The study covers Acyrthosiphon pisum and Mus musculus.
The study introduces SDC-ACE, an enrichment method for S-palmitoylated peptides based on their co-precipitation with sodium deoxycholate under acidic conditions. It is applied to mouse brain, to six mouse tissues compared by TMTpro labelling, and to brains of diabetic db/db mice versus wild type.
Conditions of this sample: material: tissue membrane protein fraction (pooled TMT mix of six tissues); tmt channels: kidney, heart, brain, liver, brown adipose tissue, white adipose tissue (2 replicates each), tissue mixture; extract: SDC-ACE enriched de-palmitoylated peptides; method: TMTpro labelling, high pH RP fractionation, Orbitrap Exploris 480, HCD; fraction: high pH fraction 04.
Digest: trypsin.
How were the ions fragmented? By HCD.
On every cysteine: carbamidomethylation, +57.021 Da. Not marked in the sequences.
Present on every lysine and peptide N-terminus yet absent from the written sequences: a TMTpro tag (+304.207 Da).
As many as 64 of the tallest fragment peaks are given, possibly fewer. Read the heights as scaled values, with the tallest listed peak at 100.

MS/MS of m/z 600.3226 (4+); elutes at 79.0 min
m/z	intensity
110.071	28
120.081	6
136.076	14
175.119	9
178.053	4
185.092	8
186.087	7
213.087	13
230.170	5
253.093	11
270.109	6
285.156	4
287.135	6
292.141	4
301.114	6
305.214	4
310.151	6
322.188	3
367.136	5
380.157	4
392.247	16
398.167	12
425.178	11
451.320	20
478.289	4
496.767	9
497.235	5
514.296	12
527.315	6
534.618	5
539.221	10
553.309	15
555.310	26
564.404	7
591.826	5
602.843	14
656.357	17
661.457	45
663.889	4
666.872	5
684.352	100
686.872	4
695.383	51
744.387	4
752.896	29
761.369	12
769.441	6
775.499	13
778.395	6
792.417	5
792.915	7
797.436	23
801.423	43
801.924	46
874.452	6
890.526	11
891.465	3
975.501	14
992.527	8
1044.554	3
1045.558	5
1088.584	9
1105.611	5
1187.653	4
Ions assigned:
120.081: imm(F)
136.076: imm(Y)
175.119: y1
185.092: PD-CO internal
186.087: GQ internal
213.087: PD internal
270.109: PDG internal
285.156: GQV internal
301.114: DGQ internal
305.214: tag ion
322.188: y2
392.247: b1
398.167: PDGQ internal
478.289: y3
496.767: y8(2+)
497.235: PDGQV internal
527.315: a2
534.618: y14(3+)
553.309: y9(2+)
555.310: b2
602.843: y10(2+)
656.357: a3
666.872: y11(2+)
684.352: b3
686.872: y12-NH3(2+)
695.383: y12(2+)
744.387: y13-NH3(2+)
752.896: y13(2+)
761.369: y6-NH3
769.441: a4
778.395: y6
792.417: y14-H2O(2+)
792.915: y14-NH3(2+)
797.436: b4
801.423: y14(2+)
801.924: y14(2+) 13C
874.452: y7-NH3
975.501: y8-NH3
992.527: y8
1088.584: y9-NH3
1105.611: y9
1187.653: y10-NH3
Sequence: SYELPDGQVITIGNERFR
Certainty: 99%
Bond coverage: 14 of 17; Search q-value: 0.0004; Stretches of unproven order: T11-I12, G13-E15